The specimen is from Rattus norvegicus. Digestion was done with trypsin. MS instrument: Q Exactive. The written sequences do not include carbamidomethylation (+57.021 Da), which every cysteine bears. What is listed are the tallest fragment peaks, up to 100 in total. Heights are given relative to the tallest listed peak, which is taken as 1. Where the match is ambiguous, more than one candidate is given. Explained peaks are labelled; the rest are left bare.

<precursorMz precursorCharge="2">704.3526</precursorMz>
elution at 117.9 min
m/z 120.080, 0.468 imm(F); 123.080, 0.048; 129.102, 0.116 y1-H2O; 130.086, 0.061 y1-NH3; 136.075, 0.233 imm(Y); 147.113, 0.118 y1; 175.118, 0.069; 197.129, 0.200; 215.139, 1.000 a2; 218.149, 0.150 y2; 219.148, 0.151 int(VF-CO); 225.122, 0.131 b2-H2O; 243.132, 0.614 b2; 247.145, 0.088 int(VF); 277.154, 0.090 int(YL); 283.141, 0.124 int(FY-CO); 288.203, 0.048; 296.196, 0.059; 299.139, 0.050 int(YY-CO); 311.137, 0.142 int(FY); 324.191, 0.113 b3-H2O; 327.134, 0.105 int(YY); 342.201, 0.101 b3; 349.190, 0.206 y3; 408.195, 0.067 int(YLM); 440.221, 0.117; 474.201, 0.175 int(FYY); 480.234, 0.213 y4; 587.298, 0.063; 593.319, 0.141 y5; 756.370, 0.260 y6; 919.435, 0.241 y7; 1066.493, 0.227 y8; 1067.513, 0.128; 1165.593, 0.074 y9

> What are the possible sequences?
ELVFYYLMMAK (prob. 99%)